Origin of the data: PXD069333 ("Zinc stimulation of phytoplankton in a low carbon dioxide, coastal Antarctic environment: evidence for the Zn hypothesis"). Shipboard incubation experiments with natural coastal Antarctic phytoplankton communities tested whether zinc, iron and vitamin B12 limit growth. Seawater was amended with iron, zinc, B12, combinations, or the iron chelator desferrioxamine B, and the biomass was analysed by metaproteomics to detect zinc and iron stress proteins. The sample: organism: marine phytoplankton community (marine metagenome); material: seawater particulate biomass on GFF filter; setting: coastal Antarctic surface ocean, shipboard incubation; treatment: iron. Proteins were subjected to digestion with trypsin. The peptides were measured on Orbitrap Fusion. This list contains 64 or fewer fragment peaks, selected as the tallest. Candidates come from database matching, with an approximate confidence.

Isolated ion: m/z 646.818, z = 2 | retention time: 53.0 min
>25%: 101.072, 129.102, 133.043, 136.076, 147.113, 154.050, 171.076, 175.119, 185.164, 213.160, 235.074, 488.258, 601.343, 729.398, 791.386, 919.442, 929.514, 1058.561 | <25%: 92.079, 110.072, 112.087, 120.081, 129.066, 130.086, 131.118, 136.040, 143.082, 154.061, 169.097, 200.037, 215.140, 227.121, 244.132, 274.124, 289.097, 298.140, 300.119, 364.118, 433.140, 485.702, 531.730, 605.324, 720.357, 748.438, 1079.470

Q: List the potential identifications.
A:
- SM(+15.99)ESLQLNAQR | 99%

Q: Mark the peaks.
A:
175.119  y(1) +R
488.258  y(4) +NAQ
601.343  y(5) +L
729.398  y(6) +Q
929.514  y(8) +SL
1058.561  y(9) +E
235.074  b(2) +SM(+15.99)
364.118  b(3) +E
171.076  b(2)-CH4SO
300.119  b(3)-CH4SO
433.140  b(4)-H2O
101.072  imm. Q
112.087  imm. R-NH3

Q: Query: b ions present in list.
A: b2 and b3.

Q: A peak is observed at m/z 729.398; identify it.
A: The identity of the m/z 729.398 peak is y(6): the last 6 residues (QLNAQR), charge 1+.

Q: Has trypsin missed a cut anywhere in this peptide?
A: No missed cleavages.